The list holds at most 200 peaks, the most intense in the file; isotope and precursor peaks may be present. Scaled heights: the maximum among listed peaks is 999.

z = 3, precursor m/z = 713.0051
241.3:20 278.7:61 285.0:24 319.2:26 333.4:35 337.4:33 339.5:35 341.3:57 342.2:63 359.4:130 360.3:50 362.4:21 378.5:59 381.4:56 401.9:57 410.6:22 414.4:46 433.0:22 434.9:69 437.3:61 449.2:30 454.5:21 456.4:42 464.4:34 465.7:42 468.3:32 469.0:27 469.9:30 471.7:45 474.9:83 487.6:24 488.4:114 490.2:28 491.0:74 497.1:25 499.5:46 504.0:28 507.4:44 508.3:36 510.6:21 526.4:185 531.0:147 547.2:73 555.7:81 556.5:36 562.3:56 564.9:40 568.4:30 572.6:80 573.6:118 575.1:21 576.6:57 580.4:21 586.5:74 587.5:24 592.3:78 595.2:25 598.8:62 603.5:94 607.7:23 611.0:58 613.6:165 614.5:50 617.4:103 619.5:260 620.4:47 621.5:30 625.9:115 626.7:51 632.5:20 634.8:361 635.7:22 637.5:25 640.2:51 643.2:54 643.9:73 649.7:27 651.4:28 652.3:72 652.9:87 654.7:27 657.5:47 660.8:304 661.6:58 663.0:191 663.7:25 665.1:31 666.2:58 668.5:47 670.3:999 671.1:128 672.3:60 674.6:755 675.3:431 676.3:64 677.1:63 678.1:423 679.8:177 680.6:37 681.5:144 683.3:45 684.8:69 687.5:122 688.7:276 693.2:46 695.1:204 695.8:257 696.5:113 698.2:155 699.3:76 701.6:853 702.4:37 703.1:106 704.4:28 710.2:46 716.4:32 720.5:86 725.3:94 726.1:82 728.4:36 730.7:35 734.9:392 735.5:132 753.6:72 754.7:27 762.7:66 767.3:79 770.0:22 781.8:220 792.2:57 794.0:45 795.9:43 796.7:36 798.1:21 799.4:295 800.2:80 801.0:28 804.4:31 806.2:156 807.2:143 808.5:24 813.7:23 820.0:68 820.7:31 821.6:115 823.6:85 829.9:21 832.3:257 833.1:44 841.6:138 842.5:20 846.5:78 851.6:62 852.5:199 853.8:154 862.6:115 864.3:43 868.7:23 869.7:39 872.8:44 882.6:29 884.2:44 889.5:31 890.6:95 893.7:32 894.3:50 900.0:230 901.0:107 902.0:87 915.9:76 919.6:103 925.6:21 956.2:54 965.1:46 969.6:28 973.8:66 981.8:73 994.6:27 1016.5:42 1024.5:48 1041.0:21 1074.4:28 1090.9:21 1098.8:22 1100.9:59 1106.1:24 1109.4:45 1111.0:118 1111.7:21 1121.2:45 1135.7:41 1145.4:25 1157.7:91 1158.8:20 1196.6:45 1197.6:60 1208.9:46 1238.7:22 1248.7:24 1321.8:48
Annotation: {"359.4": "y3+ +PSR", "526.4": "y4+ +S(ph)", "670.3": "y6+ +GS", "799.4": "y7+ +E", "852.5": "b7+", "555.7": "b9++ +QE", "619.5": "b10++ +Q", "701.6": "y7-H3PO4+", "735.5": "b6-H2O+", "702.4": "y7-H3PO4+ 13C", "800.2": "y7+ 13C"}
Assignment: LLEHFLVQEQTEGSS(ph)PSR
Posterior probability: 0.85
Alternative assignments: LLEHFLVQEQTEGSSPS(ph)R 0.05; LLEHFLVQEQTEGS(ph)SPSR 0.05
Monoisotopic mass: 2135.9889 Da | Bond coverage: 7 of 17 | From protein: Root phototropism protein 3 (RPT3, Q9FMF5)

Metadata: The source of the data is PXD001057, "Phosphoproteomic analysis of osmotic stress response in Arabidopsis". Species: Arabidopsis thaliana. The peptides were measured on LTQ Orbitrap. The fragment scans are low resolution (about ±0.5 m/z).